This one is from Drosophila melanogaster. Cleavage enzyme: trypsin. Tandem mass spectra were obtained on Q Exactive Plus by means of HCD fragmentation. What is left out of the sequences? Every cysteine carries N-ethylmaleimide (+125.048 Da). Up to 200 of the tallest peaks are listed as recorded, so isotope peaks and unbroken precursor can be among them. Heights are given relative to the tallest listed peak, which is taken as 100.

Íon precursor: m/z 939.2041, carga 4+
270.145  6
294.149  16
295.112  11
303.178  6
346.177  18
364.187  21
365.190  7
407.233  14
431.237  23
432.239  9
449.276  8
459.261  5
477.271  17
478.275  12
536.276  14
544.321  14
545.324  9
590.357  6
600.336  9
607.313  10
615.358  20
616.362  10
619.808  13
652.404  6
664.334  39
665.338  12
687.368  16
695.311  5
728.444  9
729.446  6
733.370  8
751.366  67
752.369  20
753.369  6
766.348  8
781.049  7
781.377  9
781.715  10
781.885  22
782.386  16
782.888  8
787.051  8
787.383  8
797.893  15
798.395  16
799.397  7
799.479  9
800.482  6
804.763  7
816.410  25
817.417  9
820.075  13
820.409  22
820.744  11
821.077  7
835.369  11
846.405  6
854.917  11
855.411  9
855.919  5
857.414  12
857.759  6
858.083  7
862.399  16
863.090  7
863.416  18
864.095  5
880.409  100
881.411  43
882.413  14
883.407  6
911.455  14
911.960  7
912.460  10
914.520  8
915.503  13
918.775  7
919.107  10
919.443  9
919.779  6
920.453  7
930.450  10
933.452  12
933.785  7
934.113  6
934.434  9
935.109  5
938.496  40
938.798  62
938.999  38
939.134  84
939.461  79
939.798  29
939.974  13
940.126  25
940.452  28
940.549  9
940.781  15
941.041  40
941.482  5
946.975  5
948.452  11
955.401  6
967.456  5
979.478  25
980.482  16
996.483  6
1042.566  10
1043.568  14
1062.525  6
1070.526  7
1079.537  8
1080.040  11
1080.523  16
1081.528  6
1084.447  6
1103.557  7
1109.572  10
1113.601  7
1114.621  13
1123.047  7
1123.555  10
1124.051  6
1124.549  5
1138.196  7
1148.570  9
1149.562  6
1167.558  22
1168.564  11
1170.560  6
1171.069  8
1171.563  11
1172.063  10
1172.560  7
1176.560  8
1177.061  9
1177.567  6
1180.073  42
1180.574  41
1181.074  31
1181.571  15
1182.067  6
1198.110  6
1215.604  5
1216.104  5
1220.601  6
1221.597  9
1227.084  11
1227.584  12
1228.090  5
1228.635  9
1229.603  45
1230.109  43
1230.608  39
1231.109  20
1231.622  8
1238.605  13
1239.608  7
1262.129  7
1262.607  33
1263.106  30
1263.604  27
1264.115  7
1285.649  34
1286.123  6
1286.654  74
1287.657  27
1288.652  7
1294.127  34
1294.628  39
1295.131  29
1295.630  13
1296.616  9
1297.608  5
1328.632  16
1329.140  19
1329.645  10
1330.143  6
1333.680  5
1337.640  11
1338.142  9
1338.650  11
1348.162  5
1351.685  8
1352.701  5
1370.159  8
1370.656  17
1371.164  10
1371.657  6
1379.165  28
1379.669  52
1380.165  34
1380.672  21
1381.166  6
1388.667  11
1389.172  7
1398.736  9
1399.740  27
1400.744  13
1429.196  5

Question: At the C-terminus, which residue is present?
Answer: Lysine [K].

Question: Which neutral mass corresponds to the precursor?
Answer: By the relation M = (m/z − 1.00728) × 4, M is 3752.787 Da.

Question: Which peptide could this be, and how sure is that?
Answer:
  LLEQM(+15.99)DHLLELNENIAGHASNVESTVESGAELM(+15.99)K | confident, 99%

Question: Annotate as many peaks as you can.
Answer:
294.149 y_2
407.233 y_3
536.276 y_4
600.336 y_6-CH4SO
607.313 y_5
619.808 b_10++
664.334 y_6
665.338 y_6 isotope
687.368 y_7-CH4SO
733.370 b_12++
751.366 y_7
752.369 y_7 isotope
753.369 y_7 2nd isotope
787.051 b_21+++
787.383 b_21+++ isotope
797.893 b_13++
798.395 b_13++ isotope
816.410 y_8-CH4SO
817.417 y_8-CH4SO isotope
820.075 b_22+++
820.409 b_22+++ isotope
820.744 b_22+++ 2nd isotope
821.077 b_22+++ 3rd isotope
846.405 b_14-NH3++
854.917 b_14++
862.399 y_8-H2O
863.090 b_23+++
880.409 y_8
881.411 y_8 isotope
882.413 y_8 2nd isotope
911.455 b_15++
911.960 b_15++ isotope
912.460 b_15++ 2nd isotope
946.975 b_16++
979.478 y_9
980.482 y_9 isotope
996.483 b_8
1070.526 b_19-H2O++
1079.537 b_19++
1080.040 b_19++ isotope
1080.523 y_10
1081.528 y_10 isotope
1103.557 y_11-CH4SO
1109.572 b_9
1123.047 b_20++
1123.555 b_20++ isotope
1124.051 b_20++ 2nd isotope
1124.549 b_20++ 3rd isotope
1167.558 y_11
1168.564 y_11 isotope
1180.073 b_21++
1180.574 b_21++ isotope
1181.074 b_21++ 2nd isotope
1181.571 b_21++ 3rd isotope
1220.601 b_10-H2O
1221.597 b_10-H2O isotope
1229.603 b_22++
1230.109 b_22++ isotope
1230.608 b_22++ 2nd isotope
1231.109 b_22++ 3rd isotope
1238.605 b_10
1239.608 b_10 isotope
1294.127 b_23++
1294.628 b_23++ isotope
1295.131 b_23++ 2nd isotope
1295.630 b_23++ 3rd isotope
1328.632 b_24-H2O++
1329.140 b_24-H2O++ isotope
1329.645 b_24-H2O++ 2nd isotope
1330.143 b_24-H2O++ 3rd isotope
1333.680 b_11-H2O
1337.640 b_24++
1338.142 b_24++ isotope
1338.650 b_24++ 2nd isotope
1351.685 b_11
1370.656 y_26-H2O++
1371.164 y_26-H2O++ isotope
1371.657 y_26-H2O++ 2nd isotope
1379.165 b_25-H2O++
1379.669 y_26++
1380.165 y_26++ isotope
1380.672 y_26++ 2nd isotope
1381.166 y_26++ 3rd isotope
1429.196 b_26-NH3++
Looks chimeric with: LSYLLGDAQDALAIQQR (2+, m/z 938.00): y_2 303.178, b_3 364.187, y_3 431.237, b_4 477.271, y_4 544.321, b_5 590.357, y_5 615.358, y_6 728.444, y_7 799.479, y_9 1042.566, y_10 1113.601, y_11 1228.635, y_12 1285.649, y_13 1398.736